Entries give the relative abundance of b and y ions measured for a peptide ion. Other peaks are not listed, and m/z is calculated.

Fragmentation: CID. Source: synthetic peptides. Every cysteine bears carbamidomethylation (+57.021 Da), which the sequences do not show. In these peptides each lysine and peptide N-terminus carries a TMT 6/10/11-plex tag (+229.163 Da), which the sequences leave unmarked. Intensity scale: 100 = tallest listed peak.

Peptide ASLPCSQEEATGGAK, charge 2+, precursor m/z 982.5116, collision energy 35
301.207 5 b1
376.276 8 y1
388.239 24 b2
447.313 3 y2
501.323 35 b3
504.334 6 y3
561.356 14 y4
598.376 1 b4
662.403 15 y5
732.354 12 y12++
733.441 23 y6
758.407 6 b5
788.896 2 y13++
845.439 5 b6
862.483 16 y7
973.497 26 b7
991.526 6 y8
1102.540 14 b8
1119.584 6 y9
1206.616 9 y10
1231.583 16 b9
1302.620 10 b10
1366.647 5 y11
1403.667 8 b11
1460.689 3 b12
1463.700 100 y12
1517.710 4 b13
1576.784 7 y13
1588.747 9 b14
1663.816 11 y14

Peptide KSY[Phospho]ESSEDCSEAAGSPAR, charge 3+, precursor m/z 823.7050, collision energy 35
294.218 3 b1++
337.734 1 b2++
343.209 9 y3
430.241 5 y4
459.249 4 b3++
487.262 19 y5
503.225 1 y10++
523.770 16 b4++
558.299 32 y6
567.286 6 b5++
587.428 3 b1
610.802 5 b6++
625.259 2 y12++
629.337 33 y7
668.775 2 y13++
674.460 7 b2
675.323 26 b7++
712.291 1 y14++
732.837 100 b8++
758.379 18 y8
776.813 8 y15++
812.852 24 b9++
845.411 12 y9
856.368 7 b10++
898.327 3 y16++
917.490 2 b3
920.889 33 b11++
956.408 35 b12++
991.926 20 b13++
1005.442 42 y10
1020.437 9 b14++
1046.532 7 b4
1063.953 4 b15++
1112.479 3 b16++
1120.469 21 y11
1133.564 2 b5
1147.998 9 b17++
1249.511 3 y12
1336.543 5 y13
1349.639 2 b7
1423.575 5 y14
1464.666 2 b8
1552.618 1 y15

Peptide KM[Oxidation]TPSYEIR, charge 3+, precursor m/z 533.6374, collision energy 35
175.119 8 y1
288.203 32 y2
294.218 5 b1++
367.735 4 b2++
382.701 2 y6++
417.246 2 y3
418.259 8 b3++
433.224 2 y7++
466.786 1 b4++
506.742 17 y8++
510.302 5 b5++
580.309 1 y4
587.428 2 b1
591.833 8 b6++
656.355 100 b7++
667.341 3 y5
712.897 27 b8++
734.464 1 b2
764.394 19 y6
865.441 2 y7

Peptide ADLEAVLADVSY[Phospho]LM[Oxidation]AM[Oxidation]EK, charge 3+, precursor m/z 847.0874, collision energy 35
301.207 2 b1
326.681 1 y3++
376.276 51 y1
416.234 4 b2
435.717 5 y5++
492.259 21 y6++
505.318 55 y2
529.318 4 b3
652.354 47 y3
658.361 18 b4
706.824 17 y9++
723.391 75 y4
729.398 30 b5
764.337 20 y10++
799.856 11 y11++
828.466 100 b6
856.398 5 y12++
870.426 58 y5
905.932 3 y13++
941.551 35 b7
983.510 62 y6
1012.588 44 b8
1062.514 3 y16++
1120.027 3 y17++
1127.615 38 b9
1226.683 68 b10
1313.572 42 y8
1412.640 2 y9
1527.667 3 y10
1556.745 16 b12
1669.829 11 b13
1816.864 3 b14
1887.901 2 b15

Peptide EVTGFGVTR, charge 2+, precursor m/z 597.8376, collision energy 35
175.119 15 y1
216.632 4 y4++
276.167 5 y2
359.213 82 b1
375.235 3 y3
432.257 14 y4
458.281 41 b2
559.329 34 b3
579.325 25 y5
616.350 38 b4
636.346 37 y6
737.394 77 y7
763.419 47 b5
820.440 100 b6
836.462 95 y8
919.509 94 b7
1020.556 51 b8

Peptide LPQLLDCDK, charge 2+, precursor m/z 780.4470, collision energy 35
343.254 29 b1
376.276 30 y1
491.303 3 y2
568.366 7 b3
609.323 15 y8++
651.333 41 y3
681.450 9 b4
766.360 13 y4
794.534 6 b5
879.444 17 y5
909.561 32 b6
992.528 15 y6
1069.591 1 b7
1120.587 1 y7
1184.618 31 b8
1217.640 100 y8

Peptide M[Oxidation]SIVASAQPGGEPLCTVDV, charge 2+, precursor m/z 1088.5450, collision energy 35
577.322 3 b3
593.260 1 y5
676.390 6 b4
747.427 7 b5
803.397 22 y7
834.459 3 b6
905.496 12 b7
932.439 2 y8
989.461 2 y9
1033.555 100 b8
1046.482 1 y10
1143.535 84 y11
1187.629 2 b10
1244.651 2 b11
1271.594 10 y12
1342.631 2 y13
1373.693 28 b12
1429.663 5 y14
1500.700 4 y15
1583.830 3 b14
1599.768 2 y16
1743.861 1 b15

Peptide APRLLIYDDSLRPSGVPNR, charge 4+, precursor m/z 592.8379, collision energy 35
175.119 2 y1
277.684 4 b3++
301.207 3 b1
363.698 2 y7++
386.215 4 y3
390.768 3 b5++
441.749 2 y8++
447.310 4 b6++
485.283 1 y4
498.291 2 y9++
528.842 6 b7++
530.274 2 y14+++
542.305 100 y5
548.321 46 b12+++
554.361 1 b3
567.969 2 y15+++
580.672 8 b13+++
586.355 39 b8++
599.320 22 y11++
609.682 2 b14+++
628.690 2 b15+++
629.337 4 y6
643.869 95 b9++
656.834 7 y12++
657.697 3 y17+++
661.712 24 b16+++
667.445 1 b4
687.385 11 b10++
690.048 3 y18+++
726.389 23 y7
732.078 26 b18+++
738.365 29 y13++
743.927 7 b11++
794.908 11 y14++
851.450 3 y15++
907.992 7 y16++
992.065 2 b16++

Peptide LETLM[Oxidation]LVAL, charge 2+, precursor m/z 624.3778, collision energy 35
833.464 50 b5
946.548 100 b6
1045.616 50 b7

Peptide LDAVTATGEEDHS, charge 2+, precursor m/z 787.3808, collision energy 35
243.109 5 y2
343.254 4 b1
358.136 3 y3
458.281 27 b2
487.178 4 y4
529.318 11 b3
616.221 2 y5
628.387 23 b4
673.242 11 y6
729.434 16 b5
734.859 100 b12++
774.290 7 y7
800.472 14 b6
845.327 7 y8
901.519 17 b7
946.375 10 y9
958.541 4 b8
1045.443 4 y10
1087.583 19 b9
1116.480 15 y11
1216.626 18 b10
1231.507 4 y12
1331.653 53 b11

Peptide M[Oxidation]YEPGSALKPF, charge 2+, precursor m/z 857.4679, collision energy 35
377.206 5 b1
540.269 3 b2
620.397 5 y3
669.312 26 b3
726.402 100 b9++
733.481 4 y4
774.928 4 b10++
804.518 5 y5
891.550 2 y6
910.418 1 b6
948.572 2 y7
981.455 3 b7
1045.624 57 y8
1094.539 5 b8
1174.667 5 y9
1337.730 8 y10

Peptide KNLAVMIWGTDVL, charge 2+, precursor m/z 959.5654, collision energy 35
558.354 18 b6++
587.428 2 b1
614.896 21 b7++
690.346 4 y6
701.471 1 b2
707.936 14 b8++
736.447 12 b9++
786.970 7 b10++
803.430 2 y7
814.555 3 b3
844.484 100 b11++
885.592 8 b4
894.018 53 b12++
984.661 10 b5
1115.701 10 b6
1228.785 19 b7
1414.865 4 b8
1471.886 1 b9

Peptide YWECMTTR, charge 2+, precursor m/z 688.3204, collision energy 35
254.631 3 y4++
276.167 5 y2
377.214 11 y3
393.234 54 b1
508.255 11 y4
579.313 33 b2
668.285 100 y5
708.355 85 b3
797.328 34 y6
868.386 48 b4
983.407 97 y7
999.427 48 b5
1100.474 27 b6
1201.522 24 b7

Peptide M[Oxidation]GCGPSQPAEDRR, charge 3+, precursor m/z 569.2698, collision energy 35
166.114 100 y2++
223.627 33 y3++
372.193 67 y6++
651.279 33 b4
743.379 67 y6
1375.582 67 b11